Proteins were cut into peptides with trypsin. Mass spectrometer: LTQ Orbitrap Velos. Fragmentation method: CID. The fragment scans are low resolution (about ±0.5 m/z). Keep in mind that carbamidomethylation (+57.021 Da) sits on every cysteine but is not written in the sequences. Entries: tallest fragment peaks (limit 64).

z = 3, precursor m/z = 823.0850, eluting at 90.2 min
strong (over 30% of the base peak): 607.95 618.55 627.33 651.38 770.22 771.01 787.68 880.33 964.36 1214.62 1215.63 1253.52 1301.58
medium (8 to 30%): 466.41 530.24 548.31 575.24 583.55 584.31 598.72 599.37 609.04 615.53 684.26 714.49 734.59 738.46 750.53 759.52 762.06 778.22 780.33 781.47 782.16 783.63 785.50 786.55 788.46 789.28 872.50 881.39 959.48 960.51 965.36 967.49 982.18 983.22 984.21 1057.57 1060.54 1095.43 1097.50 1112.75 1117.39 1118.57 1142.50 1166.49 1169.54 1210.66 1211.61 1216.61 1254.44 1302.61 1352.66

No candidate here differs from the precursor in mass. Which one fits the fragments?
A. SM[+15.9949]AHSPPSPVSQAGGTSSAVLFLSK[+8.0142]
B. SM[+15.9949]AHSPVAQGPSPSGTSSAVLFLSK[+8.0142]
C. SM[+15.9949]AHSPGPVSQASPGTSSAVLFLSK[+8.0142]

C.

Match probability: 0.99
Ion assignments: 1214.62 y12; 607.95 y12²⁺; 1215.63 y12+i; 880.33 b9; 1253.52 b13; 627.33 b13²⁺ or b6; 651.38 y13²⁺; 1301.58 y13; 785.50 y7; 1095.43 b11; 1254.44 b13+i; 1302.61 y13+i; 959.48 y9; 548.31 b11²⁺; 881.39 b9+i; 1166.49 b12; 967.49 b10; 872.50 y8; 1060.54 y10; 684.26 b7; 786.55 y7+i; 530.24 b5; 714.49 y6